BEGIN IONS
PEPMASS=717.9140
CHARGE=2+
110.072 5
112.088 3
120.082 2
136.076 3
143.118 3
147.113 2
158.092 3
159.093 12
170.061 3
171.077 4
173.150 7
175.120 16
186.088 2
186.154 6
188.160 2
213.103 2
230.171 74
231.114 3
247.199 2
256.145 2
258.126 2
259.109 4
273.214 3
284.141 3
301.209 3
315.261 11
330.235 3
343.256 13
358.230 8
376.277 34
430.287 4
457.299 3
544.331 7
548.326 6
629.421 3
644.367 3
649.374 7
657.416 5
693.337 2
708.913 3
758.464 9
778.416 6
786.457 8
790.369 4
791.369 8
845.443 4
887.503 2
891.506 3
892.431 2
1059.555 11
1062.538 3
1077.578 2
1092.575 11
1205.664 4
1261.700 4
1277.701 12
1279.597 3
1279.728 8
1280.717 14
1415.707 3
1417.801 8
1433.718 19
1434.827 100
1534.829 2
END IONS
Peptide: (tmt)-ISNLQ(deam)TGDK(tmt), 0.99
Modifications: a TMT 6/10/11-plex tag on the N-terminus, deamidation on Q5 and a TMT 6/10/11-plex tag on K9 | Molecular formula: C56[13C]8H109N13[15N]2O21 | Calculated mass: 1433.8132 Da | Matched intensity: 59% | Cleavages seen: 7 of 8 | Protein: Hypothetical lipoprotein (H16_B2304, Q0JYT8) | Residues: 129-137 | Species: Cupriavidus necator | Observed mass: 1433.813 Da
Interpreted peaks: 230.171: whole tag, 315.261: a1, 343.256: b1, 376.277: y1, 430.287: b2, 544.331: b3, 548.326: y3, 629.421: a4, 649.374: y4, 657.416: b4, 708.913: precursor-H2O++, 758.464: a5, 778.416: y5, 786.457: b5, 887.503: b6, 891.506: y6, 1059.555: b8, 1092.575: y8, 1434.827: precursor

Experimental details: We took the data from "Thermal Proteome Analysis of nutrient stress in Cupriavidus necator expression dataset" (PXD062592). Sample: Cupriavidus necator H16. Sample details: strain: H16; material: cells. Digestion was done with trypsin. MS instrument: Q Exactive. Processing: isotope clusters collapsed and converted to charge 1; other peaks left as measured.